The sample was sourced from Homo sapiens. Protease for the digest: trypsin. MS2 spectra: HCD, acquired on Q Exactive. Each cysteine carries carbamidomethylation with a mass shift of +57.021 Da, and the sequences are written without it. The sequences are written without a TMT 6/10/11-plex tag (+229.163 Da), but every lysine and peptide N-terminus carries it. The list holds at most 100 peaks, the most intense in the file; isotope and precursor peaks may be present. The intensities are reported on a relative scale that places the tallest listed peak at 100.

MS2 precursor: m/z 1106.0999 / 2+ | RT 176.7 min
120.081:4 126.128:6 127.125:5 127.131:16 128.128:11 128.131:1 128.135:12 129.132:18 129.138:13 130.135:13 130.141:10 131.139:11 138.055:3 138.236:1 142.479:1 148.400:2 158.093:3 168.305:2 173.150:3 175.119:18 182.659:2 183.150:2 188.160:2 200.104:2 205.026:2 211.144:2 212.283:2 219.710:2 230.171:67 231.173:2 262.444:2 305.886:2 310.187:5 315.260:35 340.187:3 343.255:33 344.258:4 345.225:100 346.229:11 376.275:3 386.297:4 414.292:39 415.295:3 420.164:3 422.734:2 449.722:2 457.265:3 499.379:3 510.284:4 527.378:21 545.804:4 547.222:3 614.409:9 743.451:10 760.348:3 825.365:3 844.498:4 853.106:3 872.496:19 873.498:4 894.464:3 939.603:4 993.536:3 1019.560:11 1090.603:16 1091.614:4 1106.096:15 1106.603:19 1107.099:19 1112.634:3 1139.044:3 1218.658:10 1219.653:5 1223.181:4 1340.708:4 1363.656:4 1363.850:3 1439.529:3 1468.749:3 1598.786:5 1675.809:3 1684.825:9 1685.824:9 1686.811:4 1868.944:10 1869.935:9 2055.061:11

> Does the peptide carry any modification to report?
No modifications to list.

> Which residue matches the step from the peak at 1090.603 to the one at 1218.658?
Gap of 128.055 observed, consistent with residue mass 128.059 for glutamine (Q).

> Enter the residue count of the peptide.
Number of residues: 18.

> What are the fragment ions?
175.119: y1 +R; 345.225: y3 +GI; 894.464: y8; 993.536: y9 +V; 1468.749: y13; 1684.825: y15 +SE; 1868.944: y17 +AL; 343.255: b1 +I; 414.292: b2 +A; 527.378: b3 +L; 614.409: b4 +S; 743.451: b5 +E; 872.496: b6 +E; 1019.560: b7 +F; 1090.603: b8 +A; 1218.658: b9 +Q; 158.093: y1-17; 315.260: a1; 386.297: a2; 499.379: a3; 844.498: a6; 1106.096: prec^2; 200.104: int AQ; 120.081: imm F; 230.171: cleaved tag; 126.128: reporter ion; 127.125: reporter ion; 127.131: reporter ion; 128.128: reporter ion; 128.131: reporter ion; 128.135: reporter ion; 129.132: reporter ion; 129.138: reporter ion; 130.135: reporter ion; 130.141: reporter ion; 131.139: reporter ion; 231.173: cleaved tag+i; 344.258: b1+i; 346.229: y3+i; 415.295: b2+i; 873.498: b6+i; 1091.614: b8+i; 1106.603: prec^2+i; 1107.099: prec^2+2i; 1219.653: b9+i; 1685.824: y15+i; 1869.935: y17+i

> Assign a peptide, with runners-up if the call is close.
IALSEEFAQVYSLADGIR
How sure: very strong, 99%